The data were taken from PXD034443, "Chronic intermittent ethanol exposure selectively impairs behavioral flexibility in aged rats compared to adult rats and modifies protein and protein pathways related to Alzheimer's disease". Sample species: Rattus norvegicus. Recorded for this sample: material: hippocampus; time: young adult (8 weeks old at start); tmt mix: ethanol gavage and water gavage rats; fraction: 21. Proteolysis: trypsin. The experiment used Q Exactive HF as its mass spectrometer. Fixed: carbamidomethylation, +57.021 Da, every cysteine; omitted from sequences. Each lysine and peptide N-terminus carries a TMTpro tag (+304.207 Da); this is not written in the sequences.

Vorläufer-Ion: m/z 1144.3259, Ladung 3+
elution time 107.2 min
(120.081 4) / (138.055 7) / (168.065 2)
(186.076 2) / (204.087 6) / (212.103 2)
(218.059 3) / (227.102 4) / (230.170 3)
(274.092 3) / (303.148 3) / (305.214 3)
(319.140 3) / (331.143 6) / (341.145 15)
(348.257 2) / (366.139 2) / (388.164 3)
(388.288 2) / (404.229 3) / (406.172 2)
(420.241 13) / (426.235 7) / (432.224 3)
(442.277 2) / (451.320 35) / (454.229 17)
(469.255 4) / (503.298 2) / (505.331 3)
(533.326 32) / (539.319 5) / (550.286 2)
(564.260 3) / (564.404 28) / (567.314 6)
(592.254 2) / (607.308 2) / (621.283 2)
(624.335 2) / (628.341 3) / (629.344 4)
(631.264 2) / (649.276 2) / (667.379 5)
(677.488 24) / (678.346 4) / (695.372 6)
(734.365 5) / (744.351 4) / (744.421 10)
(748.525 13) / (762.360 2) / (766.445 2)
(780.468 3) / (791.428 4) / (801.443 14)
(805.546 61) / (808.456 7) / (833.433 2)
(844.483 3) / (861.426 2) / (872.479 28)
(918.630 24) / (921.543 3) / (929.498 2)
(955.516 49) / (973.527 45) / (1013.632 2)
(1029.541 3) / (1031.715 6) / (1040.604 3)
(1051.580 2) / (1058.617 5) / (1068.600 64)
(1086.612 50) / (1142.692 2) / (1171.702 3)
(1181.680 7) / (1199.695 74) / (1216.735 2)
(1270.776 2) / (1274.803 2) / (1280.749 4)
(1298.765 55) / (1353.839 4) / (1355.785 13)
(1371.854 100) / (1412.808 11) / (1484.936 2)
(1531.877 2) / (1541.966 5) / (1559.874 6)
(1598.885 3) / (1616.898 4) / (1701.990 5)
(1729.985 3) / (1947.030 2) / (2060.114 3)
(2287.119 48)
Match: DIPNGATLLVGGFGLCGIPENLIGALLK
Est. probability: 0.99
Also possible: none close
PTMs: only the fixed ones
Molecular formula: C144[13C]14H262N34[15N]4O43S
Calculated monoisotopic mass: 3429.9555 Da
Precursor mass error: +0.1 ppm
Protein: Succinyl-CoA:3-ketoacid coenzyme A transferase 1, mitochondrial (Oxct1, B2GV06)
Organism: Rattus norvegicus
Measured neutral mass: 3429.956 Da
Residues the ladder does not order: P3-N4, E20-N21
Explained peaks: {"120.08": "F immonium", "212.10": "internal-PN", "218.06": "internal-CG", "227.10": "internal-PE", "305.21": "intact tag", "319.14": "internal-GGFG", "331.14": "internal-GLC", "341.15": "internal-PEN", "388.16": "internal-GLCG", "420.24": "b1", "451.32": "y1", "454.23": "internal-IPEN", "505.33": "a2", "533.33": "b2", "564.40": "y2", "567.31": "internal-PENLI", "624.34": "internal-PENLIG", "677.49": "y3", "744.42": "b4", "748.53": "y4", "801.44": "b5", "805.55": "y5", "844.48": "a6", "872.48": "b6", "918.63": "y6", "955.52": "b7-H2O", "973.53": "b7", "1031.72": "y7", "1058.62": "a8", "1068.60": "b8-H2O", "1086.61": "b8", "1171.70": "a9", "1181.68": "b9-H2O", "1199.70": "b9", "1270.78": "a10", "1274.80": "y9", "1280.75": "b10-H2O", "1298.77": "b10", "1353.84": "y10-H2O", "1355.79": "b11", "1371.85": "y10", "1412.81": "b12", "1484.94": "y11", "1531.88": "a13", "1541.97": "y12", "1559.87": "b13", "1598.89": "b14-H2O", "1616.90": "b14", "1701.99": "y13", "1729.99": "b15", "1947.03": "b17", "2060.11": "b18"}